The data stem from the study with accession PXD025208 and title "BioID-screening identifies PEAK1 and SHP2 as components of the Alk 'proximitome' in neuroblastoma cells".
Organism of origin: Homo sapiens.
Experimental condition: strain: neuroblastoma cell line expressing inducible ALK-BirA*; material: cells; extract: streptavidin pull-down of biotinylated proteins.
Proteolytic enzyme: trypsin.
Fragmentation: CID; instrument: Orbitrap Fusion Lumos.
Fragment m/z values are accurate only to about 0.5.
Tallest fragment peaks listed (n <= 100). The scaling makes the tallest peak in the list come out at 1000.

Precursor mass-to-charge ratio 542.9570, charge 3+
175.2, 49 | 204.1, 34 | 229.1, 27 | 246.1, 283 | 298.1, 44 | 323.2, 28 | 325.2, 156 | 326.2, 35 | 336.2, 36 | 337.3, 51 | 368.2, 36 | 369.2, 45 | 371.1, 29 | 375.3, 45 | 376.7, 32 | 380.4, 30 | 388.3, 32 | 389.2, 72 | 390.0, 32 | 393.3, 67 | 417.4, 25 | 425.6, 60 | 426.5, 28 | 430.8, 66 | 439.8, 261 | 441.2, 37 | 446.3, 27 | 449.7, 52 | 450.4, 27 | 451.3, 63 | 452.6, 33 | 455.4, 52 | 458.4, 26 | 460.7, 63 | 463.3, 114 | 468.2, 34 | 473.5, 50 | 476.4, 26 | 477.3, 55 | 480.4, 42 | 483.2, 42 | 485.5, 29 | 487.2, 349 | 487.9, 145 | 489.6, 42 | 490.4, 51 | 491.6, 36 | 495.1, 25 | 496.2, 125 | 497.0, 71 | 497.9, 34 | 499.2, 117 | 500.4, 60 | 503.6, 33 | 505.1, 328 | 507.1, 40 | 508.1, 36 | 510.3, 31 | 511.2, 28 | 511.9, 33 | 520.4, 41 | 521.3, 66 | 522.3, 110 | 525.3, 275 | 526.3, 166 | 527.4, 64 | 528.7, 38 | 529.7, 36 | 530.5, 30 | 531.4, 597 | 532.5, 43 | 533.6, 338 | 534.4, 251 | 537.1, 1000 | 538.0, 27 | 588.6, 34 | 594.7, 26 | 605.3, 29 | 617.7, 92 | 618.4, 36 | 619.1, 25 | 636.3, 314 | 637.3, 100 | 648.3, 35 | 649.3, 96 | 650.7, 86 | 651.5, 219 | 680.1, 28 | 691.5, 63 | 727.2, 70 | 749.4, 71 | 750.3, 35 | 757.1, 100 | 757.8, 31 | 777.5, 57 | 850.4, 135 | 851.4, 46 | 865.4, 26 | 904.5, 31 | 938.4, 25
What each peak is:
- y1 +R, 175.2
- y2 +A, 246.1
- y3 +F, 393.3
- y4 +E, 522.3
- y5 +N, 636.3
- y6 +L, 749.4
- y7 +T, 850.4
- b2 +(tmtpro)-SA, 463.3
- b3 +W, 649.3
- b3^2+, 325.2
- b4 +Q, 777.5
- b5^2+ +T, 439.8
- b6^2+ +L, 496.2
- b8^2+ +NE, 617.7
- b6-H2O^2+, 487.2
- parent-H2O^3+, 537.1
- y5 M+1, 637.3
- y6 M+1, 750.3
- y7 M+1, 851.4
Match: (tmtpro)-SAWQTLNEFAR - 99%
Modifications: a TMTpro tag on the N-terminus